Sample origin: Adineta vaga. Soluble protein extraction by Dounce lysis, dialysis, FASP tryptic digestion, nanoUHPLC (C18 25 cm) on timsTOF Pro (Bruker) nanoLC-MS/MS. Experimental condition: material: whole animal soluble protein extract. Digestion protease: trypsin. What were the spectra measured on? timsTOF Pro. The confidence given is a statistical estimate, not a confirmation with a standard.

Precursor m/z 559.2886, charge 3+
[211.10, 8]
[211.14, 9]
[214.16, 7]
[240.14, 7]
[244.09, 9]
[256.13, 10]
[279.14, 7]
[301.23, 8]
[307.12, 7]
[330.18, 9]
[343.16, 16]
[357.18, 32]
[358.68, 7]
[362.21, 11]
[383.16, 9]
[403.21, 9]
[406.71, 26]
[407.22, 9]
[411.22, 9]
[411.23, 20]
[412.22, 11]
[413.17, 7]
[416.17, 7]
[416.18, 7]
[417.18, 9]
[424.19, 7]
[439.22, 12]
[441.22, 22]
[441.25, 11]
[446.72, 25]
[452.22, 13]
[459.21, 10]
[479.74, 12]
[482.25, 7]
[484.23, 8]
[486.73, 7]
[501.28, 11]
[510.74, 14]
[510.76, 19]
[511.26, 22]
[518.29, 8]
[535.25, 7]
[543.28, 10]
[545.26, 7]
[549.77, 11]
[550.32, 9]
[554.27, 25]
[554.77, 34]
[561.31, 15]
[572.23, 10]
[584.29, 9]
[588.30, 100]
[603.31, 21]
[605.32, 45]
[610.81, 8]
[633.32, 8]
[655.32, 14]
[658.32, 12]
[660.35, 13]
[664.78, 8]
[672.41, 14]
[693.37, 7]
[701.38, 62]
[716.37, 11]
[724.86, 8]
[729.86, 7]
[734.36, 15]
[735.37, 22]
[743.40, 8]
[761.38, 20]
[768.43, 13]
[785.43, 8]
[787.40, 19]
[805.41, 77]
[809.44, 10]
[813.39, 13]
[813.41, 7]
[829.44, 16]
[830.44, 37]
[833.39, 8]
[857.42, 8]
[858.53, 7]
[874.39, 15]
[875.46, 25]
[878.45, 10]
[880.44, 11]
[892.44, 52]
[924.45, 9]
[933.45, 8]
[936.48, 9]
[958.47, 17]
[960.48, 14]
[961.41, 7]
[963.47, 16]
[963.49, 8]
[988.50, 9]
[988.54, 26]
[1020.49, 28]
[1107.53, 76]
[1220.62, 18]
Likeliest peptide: INEVISGSSAEANKEK
Reliability: 0.65
Could also be: INEVISGSASEANKEK - 0.35
The order of two neighbouring residues is in doubt.
Peak labels for the first candidate: {"y4": 518.29, "y9": 963.47, "y9^2": 482.25, "y10": 1020.49, "y10^2": 510.76, "y11": 1107.53, "y11^2": 554.27, "y12": 1220.62, "y12^2": 610.81, "y13^2": 660.35, "y14^2": 724.86, "b3": 357.18, "b10": 958.47, "y11-H2O^2": 545.26, "b4-NH3": 439.22, "y10^2 M+1": 511.26, "y11^2 M+1": 554.77}